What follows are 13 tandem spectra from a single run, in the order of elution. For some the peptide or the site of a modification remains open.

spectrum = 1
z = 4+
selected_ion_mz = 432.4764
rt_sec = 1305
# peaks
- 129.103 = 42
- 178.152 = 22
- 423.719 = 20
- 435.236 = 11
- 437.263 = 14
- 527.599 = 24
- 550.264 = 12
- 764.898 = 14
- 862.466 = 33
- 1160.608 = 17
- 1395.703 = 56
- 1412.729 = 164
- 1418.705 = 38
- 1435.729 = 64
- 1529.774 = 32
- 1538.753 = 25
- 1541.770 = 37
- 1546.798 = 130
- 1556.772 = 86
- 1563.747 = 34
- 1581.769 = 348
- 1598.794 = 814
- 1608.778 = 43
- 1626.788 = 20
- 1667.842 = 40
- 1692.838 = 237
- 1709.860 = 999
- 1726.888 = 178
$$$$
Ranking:
1. KGEHRQERRDRPY, confident
Species: Homo sapiens; Residues whose order the peaks leave open: H4-E7, R11-Y13
Fragment matches: 1598.794 is y12, 1581.769 is y12-NH3, 1726.888 is precursor, 1412.729 is y10, 1395.703 is y10-NH3, 1541.770 is y11, 862.466 is y6, 1160.608 is b9-NH3, 764.898 is b12-NH3++, 550.264 is y4, 435.236 is y3

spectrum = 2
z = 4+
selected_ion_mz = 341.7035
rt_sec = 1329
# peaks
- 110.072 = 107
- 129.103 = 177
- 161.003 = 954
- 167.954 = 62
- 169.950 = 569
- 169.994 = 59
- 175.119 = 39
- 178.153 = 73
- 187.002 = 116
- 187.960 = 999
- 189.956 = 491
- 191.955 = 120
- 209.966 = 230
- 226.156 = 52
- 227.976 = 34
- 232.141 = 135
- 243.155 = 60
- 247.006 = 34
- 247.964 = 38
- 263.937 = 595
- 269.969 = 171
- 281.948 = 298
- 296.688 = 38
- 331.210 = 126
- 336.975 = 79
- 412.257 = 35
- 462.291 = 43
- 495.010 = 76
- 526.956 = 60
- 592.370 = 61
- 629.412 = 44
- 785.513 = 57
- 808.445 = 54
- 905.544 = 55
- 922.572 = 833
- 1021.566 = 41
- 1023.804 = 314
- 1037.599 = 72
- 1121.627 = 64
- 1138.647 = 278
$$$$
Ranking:
1. PKTDHRLGKVGR, confident
Species: Homo sapiens; Residues whose order the peaks leave open: P1-K2, L7-K9
Fragment matches: 922.572 is y8, 1138.647 is y10, 232.141 is y2, 331.210 is y3, 110.072 is imm(H), 1037.599 is y9, 1121.627 is y10-NH3, 785.513 is y7, 905.544 is y8-NH3, 226.156 is b2, 629.412 is y6, 175.119 is y1

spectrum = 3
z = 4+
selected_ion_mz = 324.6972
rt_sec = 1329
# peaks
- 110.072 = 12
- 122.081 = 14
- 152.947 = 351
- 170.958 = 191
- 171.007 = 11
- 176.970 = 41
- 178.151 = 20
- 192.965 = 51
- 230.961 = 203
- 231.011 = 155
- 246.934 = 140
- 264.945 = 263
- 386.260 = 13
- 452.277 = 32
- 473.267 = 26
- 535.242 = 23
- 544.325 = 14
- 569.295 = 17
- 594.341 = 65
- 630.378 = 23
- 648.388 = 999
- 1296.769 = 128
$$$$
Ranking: unassigned

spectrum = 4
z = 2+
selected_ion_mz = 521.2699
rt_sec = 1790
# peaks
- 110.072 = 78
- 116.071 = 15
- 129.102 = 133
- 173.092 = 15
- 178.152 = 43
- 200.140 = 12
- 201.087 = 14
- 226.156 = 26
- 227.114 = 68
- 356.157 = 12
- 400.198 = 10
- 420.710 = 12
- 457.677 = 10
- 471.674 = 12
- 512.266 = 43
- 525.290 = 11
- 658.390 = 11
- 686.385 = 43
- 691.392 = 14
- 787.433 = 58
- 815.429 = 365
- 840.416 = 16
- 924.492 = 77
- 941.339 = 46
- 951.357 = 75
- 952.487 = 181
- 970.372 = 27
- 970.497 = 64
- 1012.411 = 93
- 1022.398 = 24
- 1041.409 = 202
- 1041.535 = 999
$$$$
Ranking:
1. SERVTIEHA, likely
Fragment matches: 1041.535 is precursor, 815.429 is b7, 952.487 is b8, 110.072 is imm(H), 924.492 is a8, 227.114 is y2, 787.433 is a7, 686.385 is b6, 512.266 is precursor-H2O++, 356.157 is y3, 658.390 is a6

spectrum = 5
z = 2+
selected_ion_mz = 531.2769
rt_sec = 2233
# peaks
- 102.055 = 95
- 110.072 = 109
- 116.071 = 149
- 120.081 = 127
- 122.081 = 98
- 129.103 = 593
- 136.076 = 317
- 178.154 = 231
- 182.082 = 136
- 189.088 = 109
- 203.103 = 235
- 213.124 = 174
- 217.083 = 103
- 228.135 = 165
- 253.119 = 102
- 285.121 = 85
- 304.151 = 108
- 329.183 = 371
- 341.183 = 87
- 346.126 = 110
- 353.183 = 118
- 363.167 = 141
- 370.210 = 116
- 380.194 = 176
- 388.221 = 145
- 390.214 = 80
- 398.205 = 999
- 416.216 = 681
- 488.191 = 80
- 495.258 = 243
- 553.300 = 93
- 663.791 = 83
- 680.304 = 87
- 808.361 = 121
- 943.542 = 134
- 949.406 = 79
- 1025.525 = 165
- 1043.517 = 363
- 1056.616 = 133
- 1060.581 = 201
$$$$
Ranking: no peptide assigned

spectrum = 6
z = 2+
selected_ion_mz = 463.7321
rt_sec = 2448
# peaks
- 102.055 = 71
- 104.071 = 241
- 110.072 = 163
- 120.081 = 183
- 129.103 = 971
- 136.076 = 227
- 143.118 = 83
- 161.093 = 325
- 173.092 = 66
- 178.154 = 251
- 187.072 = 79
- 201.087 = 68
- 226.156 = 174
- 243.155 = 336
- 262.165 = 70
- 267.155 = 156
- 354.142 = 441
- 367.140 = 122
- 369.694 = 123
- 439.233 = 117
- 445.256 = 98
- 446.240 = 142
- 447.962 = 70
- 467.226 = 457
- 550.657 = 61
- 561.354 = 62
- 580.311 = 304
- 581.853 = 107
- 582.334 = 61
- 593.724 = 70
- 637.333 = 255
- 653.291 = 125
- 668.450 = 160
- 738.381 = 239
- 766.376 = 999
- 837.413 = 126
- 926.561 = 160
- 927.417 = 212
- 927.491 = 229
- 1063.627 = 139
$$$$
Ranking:
1. SEHILGEAA, probable
Species: Homo sapiens; Residues whose order the peaks leave open: S1-H3
Fragment matches: 766.376 is b7, 467.226 is b4, 354.142 is b3, 161.093 is y2, 580.311 is b5, 637.333 is b6, 738.381 is a7, 110.072 is imm(H), 837.413 is b8, 439.233 is a4, 102.055 is imm(E)

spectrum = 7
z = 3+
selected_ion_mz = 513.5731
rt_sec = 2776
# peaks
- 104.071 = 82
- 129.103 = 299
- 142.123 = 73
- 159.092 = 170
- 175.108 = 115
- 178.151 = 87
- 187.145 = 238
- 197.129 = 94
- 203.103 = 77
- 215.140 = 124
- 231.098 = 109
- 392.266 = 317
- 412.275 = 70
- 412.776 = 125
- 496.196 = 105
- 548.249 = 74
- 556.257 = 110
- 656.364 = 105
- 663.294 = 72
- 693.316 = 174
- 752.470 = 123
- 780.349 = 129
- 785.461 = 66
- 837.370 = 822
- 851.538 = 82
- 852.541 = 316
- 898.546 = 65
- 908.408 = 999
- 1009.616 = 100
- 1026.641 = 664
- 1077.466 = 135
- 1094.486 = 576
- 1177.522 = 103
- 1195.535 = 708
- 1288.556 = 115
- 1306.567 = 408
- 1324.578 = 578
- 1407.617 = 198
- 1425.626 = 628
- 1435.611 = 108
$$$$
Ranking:
1. LTETWAGSHSMRY, confident
Residues whose order the peaks leave open: S10-Y13
Fragment matches: 908.408 is y8, 837.370 is y7, 1195.535 is y10, 1425.626 is y12, 1324.578 is y11, 1094.486 is y9, 1306.567 is y11-H2O, 187.145 is a2, 1407.617 is y12-H2O, 693.316 is y5, 159.092 is imm(W), 1077.466 is y9-NH3, 780.349 is y6, 215.140 is b2, 556.257 is y4, 231.098 is internal-TE, 1177.522 is y10-H2O, 197.129 is b2-H2O, 203.103 is internal-TE-CO

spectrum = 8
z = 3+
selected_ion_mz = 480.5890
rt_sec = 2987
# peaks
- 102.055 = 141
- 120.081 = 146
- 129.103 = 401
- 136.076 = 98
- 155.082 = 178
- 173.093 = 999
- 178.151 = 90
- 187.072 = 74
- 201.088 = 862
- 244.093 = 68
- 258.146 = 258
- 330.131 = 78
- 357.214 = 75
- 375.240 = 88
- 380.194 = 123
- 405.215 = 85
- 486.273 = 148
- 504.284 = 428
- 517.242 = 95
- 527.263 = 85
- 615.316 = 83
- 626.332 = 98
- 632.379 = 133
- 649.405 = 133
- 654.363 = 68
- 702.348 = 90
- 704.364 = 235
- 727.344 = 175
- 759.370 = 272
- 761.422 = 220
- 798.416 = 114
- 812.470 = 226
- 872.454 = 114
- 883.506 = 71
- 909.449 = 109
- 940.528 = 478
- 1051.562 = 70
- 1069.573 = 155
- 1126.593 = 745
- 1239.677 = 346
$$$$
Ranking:
1. AEIGEGAYGKVFKA, confident
Species: Homo sapiens; Residues whose order the peaks leave open: A1-E2, G9-A14
Fragment matches: 173.093 is a2, 201.088 is b2, 1126.593 is y11, 940.528 is y9, 1239.677 is y12, 812.470 is y7, 1069.573 is y10, 120.081 is imm(F), 102.055 is imm(E), 649.405 is y6, 632.379 is y6-NH3, 136.076 is imm(Y), 375.240 is internal-KVF, 187.072 is internal-GE, 883.506 is y8, 1051.562 is y10-H2O, 244.093 is internal-GEG
Apparently also in the isolation window: AEEFKVPAA [z=2] - 258.146 is y3, 330.131 is b3, 357.214 is y4, 704.364 is b6, 761.422 is y7, 872.454 is b8

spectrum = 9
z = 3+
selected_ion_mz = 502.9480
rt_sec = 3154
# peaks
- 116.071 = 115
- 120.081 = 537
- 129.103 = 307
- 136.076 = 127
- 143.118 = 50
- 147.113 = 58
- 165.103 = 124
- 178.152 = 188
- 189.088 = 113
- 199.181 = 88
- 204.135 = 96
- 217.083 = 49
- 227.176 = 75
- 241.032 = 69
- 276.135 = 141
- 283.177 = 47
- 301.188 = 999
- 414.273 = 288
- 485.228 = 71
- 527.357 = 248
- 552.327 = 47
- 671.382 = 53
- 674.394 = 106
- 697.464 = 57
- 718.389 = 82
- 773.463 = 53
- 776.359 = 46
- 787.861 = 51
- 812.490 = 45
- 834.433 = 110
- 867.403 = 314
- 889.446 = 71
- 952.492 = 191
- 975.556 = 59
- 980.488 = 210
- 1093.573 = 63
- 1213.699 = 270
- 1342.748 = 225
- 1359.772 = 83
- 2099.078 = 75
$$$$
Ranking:
1. FQQKYDGIILPGK, confident
Species: Homo sapiens; Residues whose order the peaks leave open: none
Fragment matches: 301.188 is y3, 120.081 is imm(F), 867.403 is b7, 129.103 is y1-H2O, 414.273 is y4, 1213.699 is y11-H2O, 527.357 is y5, 1342.748 is y12-NH3, 980.488 is b8, 952.492 is a8, 276.135 is b2, 136.076 is imm(Y), 204.135 is y2, 199.181 is internal-II-CO, 1359.772 is y12, 227.176 is internal-II, 1093.573 is b9, 975.556 is y9, 147.113 is y1, 697.464 is y7, 671.382 is y12-H2O++, 552.327 is y10++, 283.177 is y3-H2O, 812.490 is y8

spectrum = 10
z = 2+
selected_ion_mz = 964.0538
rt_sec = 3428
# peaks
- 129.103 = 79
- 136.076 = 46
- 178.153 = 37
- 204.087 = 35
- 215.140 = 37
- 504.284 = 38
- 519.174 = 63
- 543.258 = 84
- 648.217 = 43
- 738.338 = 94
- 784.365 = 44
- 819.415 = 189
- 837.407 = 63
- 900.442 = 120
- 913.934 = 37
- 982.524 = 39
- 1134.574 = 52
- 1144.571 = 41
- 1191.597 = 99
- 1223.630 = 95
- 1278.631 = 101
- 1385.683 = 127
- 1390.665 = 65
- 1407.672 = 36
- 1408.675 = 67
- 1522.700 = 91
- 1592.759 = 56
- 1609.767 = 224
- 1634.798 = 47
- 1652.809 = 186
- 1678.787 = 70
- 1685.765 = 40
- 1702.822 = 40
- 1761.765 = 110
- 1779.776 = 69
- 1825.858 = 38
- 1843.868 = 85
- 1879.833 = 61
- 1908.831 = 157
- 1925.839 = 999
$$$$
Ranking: no reliable match

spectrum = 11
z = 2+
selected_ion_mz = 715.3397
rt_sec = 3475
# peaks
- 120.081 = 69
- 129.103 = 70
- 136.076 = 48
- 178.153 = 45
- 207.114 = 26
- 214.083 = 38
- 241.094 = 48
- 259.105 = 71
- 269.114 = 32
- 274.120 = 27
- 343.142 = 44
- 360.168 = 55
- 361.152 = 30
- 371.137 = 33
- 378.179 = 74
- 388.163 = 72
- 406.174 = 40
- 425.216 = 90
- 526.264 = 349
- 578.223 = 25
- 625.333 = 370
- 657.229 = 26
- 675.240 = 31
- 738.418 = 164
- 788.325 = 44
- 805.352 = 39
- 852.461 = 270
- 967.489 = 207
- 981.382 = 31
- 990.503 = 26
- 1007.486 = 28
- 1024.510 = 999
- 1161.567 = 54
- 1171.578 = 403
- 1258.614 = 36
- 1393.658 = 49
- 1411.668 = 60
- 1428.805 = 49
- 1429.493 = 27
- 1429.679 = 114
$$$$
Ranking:
1. GGGSFGDNLVTRSY, confident
Species: Homo sapiens; Residues whose order the peaks leave open: S13-Y14
Fragment matches: 1024.510 is y9, 1171.578 is y10, 625.333 is y5, 526.264 is y4, 852.461 is y7, 967.489 is y8, 738.418 is y6, 1429.679 is precursor, 425.216 is y3, 378.179 is a5, 388.163 is b5-H2O, 259.105 is b4, 120.081 is imm(F), 1161.567 is b12, 241.094 is b4-H2O, 136.076 is imm(Y), 788.325 is b9-NH3, 406.174 is b5, 805.352 is b9, 1258.614 is y11, 269.114 is y2, 675.240 is b8-NH3, 1007.486 is y9-NH3, 578.223 is b7

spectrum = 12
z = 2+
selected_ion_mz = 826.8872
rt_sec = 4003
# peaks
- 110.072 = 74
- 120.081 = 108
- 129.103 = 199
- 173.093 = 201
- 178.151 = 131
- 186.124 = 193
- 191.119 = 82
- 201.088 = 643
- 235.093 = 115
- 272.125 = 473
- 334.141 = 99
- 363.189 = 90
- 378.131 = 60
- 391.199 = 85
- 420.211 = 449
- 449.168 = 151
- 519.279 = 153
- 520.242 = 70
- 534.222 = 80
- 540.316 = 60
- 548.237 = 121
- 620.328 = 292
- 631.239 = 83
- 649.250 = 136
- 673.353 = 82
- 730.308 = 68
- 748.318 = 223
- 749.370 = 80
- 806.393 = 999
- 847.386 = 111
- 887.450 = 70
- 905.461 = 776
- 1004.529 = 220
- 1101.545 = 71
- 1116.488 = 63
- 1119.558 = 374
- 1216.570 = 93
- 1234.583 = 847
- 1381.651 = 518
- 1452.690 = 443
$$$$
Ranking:
1. AEAFDDVVGETVGKTD, confident
Species: Homo sapiens; Residues whose order the peaks leave open: A1-E2, T15-D16
Fragment matches: 806.393 is y8, 1234.583 is y12, 905.461 is y9, 201.088 is b2, 1381.651 is y13, 272.125 is b3, 420.211 is y4, 1452.690 is y14, 1119.558 is y11, 620.328 is y6, 748.318 is b7, 1004.529 is y10, 173.093 is a2, 186.124 is internal-GK, 519.279 is y5, 449.168 is internal-AFDD, 649.250 is b6, 235.093 is y2, 847.386 is b8, 120.081 is imm(F), 334.141 is internal-AFD, 1216.570 is y12-H2O, 363.189 is y3, 631.239 is b6-H2O, 749.370 is y7, 534.222 is b5, 1101.545 is y11-H2O, 887.450 is y9-H2O, 730.308 is b7-H2O, 1116.488 is b11-H2O, 378.131 is internal-FDD

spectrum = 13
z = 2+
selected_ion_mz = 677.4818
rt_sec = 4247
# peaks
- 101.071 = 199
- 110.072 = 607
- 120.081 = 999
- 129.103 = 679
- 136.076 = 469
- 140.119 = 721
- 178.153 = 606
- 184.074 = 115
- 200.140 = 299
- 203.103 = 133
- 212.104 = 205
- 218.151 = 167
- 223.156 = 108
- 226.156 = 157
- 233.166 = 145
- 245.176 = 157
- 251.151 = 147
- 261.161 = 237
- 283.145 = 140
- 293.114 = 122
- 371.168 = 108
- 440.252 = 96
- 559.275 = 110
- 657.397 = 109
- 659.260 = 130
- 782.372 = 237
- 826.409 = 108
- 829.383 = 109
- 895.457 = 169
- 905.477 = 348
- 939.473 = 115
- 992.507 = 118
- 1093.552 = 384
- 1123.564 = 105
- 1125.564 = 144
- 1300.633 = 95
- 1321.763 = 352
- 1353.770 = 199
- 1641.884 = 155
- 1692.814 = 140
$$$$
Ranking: no reliable match

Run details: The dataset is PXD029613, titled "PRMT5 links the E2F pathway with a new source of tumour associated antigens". organism=Homo sapiens. Recorded for this sample: strain: HCT116; material: colon cancer cells. The peptides under study were measured in the absence of a protease digestion step. Acquired on Orbitrap Fusion Lumos.